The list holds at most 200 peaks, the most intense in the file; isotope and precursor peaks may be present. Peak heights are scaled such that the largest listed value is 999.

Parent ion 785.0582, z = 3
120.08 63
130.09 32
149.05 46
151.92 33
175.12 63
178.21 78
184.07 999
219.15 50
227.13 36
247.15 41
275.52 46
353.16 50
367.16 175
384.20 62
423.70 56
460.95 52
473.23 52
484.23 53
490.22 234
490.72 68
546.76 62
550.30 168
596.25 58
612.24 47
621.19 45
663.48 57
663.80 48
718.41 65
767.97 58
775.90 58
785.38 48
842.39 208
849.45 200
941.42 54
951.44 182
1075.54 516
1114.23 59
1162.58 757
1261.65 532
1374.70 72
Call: FVHSENQHLVSPEALDFLDR (confidence 99%)
Molecular formula: C105H157N29O33 | Theoretical neutral mass: 2352.1499 Da | Precursor mass error: +1.2 ppm | Matched intensity: 53% | Bonds covered: 10 of 19 | Measured neutral mass: 2352.153 Da | Stretches of unproven order: F1-V2, S4-Q7, P12-E13, A14-D16, F17-D19
Peak identities:
| m/z | ion |
|---|---|
| 120.08 | imm. F |
| 175.12 | y1 |
| 219.15 | a2 |
| 247.15 | b2 |
| 384.20 | b3 |
| 490.22 | b8²⁺ |
| 546.76 | b9²⁺ |
| 550.30 | y4 |
| 842.39 | b7 |
| 849.45 | y7 |
| 1075.54 | y9 |
| 1162.58 | y10 |
| 1261.65 | y11 |

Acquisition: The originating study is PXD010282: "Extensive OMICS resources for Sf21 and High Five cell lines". Organisms in this study: Spodoptera frugiperda and Trichoplusia ni. Recorded for this sample: strain: High Five; material: cells; extract: tryptic peptides, high pH reversed-phase prefractionated; method: MaxQuant Andromeda peak list, HCD FTMS. Digested with trypsin. The peak lists were processed by MaxQuant, which moves fragments of known charge to their 1+ m/z.